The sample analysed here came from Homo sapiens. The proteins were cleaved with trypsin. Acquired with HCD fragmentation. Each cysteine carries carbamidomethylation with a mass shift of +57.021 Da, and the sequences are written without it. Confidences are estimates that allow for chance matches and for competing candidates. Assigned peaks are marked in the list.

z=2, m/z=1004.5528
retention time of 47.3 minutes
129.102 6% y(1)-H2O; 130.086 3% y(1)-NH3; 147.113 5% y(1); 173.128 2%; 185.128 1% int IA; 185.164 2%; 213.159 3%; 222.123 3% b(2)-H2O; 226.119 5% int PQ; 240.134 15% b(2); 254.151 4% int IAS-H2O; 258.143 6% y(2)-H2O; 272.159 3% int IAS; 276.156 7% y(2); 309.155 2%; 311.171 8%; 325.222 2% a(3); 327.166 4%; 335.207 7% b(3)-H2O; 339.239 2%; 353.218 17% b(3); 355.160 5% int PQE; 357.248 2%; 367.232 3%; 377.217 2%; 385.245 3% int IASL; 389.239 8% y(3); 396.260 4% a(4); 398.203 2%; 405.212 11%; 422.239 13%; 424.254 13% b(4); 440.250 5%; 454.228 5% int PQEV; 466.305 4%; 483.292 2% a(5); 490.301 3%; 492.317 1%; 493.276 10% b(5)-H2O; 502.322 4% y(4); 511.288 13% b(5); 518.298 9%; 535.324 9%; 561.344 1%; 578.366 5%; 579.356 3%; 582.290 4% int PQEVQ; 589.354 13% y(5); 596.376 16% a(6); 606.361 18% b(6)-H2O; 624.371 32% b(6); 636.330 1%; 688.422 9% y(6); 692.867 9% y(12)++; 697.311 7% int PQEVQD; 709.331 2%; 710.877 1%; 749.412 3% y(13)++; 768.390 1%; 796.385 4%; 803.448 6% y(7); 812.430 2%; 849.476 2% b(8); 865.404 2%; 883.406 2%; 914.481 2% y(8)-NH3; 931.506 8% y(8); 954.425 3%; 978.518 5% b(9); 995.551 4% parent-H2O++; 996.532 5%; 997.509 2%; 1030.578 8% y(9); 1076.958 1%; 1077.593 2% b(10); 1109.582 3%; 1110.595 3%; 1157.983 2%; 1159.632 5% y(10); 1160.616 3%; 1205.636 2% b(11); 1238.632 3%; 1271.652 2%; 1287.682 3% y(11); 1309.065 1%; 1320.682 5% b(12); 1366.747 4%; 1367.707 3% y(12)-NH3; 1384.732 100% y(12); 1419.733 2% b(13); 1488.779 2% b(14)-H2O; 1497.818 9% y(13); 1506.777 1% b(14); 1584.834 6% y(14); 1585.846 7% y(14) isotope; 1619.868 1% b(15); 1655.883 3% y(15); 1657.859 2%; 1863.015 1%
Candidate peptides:
- (pyro)-QKIASLPQEVQDVSLLEK, probability 99%
Modified residues: cyclisation to pyroglutamate on the N-terminus
Elemental formula: C89H150N22O30
Intensity explained: 76%
Bonds covered: 16 of 17
Source protein: Regulation of nuclear pre-mRNA domain-containing protein 1B (RPRD1B, Q9NQG5)
Position in protein: 199-216
Species: Homo sapiens
Order taken from the database: Q1-K2